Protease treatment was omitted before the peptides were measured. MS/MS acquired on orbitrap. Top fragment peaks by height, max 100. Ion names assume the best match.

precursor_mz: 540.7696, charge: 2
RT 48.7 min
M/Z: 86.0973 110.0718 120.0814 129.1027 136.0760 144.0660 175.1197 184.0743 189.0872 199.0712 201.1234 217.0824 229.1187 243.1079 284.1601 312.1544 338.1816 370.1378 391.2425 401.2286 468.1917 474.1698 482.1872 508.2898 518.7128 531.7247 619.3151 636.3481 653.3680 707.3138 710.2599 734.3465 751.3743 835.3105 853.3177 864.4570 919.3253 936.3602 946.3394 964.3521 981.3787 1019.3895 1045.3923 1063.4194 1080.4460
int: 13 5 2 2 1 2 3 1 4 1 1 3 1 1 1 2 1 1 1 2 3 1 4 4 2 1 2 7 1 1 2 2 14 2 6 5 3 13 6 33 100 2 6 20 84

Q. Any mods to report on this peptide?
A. No modifications to list.

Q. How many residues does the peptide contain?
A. 9 residues in total.

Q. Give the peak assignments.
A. {"175.1197": "y1", "338.1816": "y2", "508.2898": "y4", "636.3481": "y5", "751.3743": "y6", "864.4570": "y7", "217.0824": "b2", "619.3151": "y5-17", "734.3465": "y6-17", "199.0712": "b2-18", "312.1544": "b3-18", "189.0872": "a2", "86.0973": "immonium L/I", "136.0760": "immonium Y"}

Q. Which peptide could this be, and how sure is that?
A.
1) DTIDQGLYR (confidence 0.99)

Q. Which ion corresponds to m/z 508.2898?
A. It is y4 at m/z 508.2898: the last 4 residues (GLYR), charge 1+.

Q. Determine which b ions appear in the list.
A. b2.

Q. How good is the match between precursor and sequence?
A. The theoretical m/z is 540.7696, which gives an error of -0.1 ppm.

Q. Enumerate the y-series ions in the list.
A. y1, y2, y4, y5, y6 and y7.